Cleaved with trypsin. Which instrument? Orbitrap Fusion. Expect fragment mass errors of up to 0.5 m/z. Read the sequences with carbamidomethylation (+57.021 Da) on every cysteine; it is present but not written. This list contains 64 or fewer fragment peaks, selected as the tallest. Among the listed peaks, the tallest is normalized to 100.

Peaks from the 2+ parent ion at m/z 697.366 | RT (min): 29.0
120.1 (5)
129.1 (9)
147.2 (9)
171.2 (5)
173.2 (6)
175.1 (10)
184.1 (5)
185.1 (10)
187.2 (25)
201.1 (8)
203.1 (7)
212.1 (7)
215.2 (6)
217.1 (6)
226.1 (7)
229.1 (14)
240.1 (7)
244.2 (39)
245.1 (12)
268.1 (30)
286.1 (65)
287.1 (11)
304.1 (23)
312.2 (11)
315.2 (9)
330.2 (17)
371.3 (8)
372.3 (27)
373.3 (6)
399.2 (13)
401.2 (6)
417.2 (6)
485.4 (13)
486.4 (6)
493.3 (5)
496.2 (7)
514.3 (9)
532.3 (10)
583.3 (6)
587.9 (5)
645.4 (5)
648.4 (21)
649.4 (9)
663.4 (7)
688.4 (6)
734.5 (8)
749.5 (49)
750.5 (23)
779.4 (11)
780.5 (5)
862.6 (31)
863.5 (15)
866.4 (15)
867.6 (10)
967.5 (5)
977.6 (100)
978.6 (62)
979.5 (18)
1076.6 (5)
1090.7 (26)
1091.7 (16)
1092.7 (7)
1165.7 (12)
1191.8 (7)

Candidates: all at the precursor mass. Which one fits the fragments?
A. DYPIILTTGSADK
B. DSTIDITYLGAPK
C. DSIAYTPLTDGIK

B. The counts of b and y ions that match are 1 for A, 16 for B and 4 for C.

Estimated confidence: 0.99
Fragment matches:
977.6: y9
286.1: b3-H2O
978.6: y9 iso1
749.5: y7
244.2: y2
862.6: y8
372.3: y4
1090.7: y10
304.1: b3
750.5: y7 iso1
648.4: y6
1091.7: y10 iso1
863.5: y8 iso1
399.2: b4-H2O
485.4: y5
532.3: b5
175.1: a2
185.1: b2-H2O
315.2: y3
129.1: y1-H2O
147.2: y1
514.3: b5-H2O
649.4: y6 iso1
1191.8: y11
226.1: y2-H2O
203.1: b2
688.4: p-H2O(2+)
373.3: y4 iso1
417.2: b4
645.4: b6